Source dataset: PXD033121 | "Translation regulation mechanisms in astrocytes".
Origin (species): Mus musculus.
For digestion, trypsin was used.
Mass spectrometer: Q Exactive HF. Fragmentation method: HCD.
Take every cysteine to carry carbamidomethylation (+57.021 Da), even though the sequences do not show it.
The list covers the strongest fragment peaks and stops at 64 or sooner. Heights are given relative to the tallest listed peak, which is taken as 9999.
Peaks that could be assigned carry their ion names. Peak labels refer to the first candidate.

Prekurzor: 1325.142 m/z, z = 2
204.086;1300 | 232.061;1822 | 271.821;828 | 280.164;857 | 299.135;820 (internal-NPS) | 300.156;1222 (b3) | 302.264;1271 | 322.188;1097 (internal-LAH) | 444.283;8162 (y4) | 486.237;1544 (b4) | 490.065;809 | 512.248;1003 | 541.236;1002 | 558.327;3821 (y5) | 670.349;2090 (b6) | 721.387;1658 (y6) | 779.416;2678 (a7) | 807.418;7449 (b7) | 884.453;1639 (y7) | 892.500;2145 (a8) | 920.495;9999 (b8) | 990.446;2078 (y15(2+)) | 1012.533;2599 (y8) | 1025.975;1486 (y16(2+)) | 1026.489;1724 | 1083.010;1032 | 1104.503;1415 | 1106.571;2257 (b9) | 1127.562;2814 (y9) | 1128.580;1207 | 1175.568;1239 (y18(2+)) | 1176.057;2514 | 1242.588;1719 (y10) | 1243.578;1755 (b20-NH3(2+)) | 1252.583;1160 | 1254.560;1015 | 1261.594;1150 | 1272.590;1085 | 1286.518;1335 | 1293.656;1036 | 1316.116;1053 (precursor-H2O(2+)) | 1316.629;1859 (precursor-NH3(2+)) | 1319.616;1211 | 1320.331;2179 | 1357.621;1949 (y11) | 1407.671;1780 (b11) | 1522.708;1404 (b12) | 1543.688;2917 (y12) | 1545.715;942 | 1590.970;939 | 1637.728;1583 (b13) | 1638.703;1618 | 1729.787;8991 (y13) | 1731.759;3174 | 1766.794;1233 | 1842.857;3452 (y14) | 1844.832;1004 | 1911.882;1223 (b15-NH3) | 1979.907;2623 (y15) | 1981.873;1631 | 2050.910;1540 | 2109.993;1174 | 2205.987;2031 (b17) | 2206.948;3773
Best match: GLEWLAHIWWN[Deamidated]DDKYYNPSLK
ID confidence: secure
Modifications: deamidation on N11 | Formula: C127H173N29O34 | Intensity explained: 67% | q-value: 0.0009 | Source protein: Immunoglobulin heavy variable V8-5 (Ighv8-5, A0A0A6YY60) | Precursor neutral mass: 2648.269 Da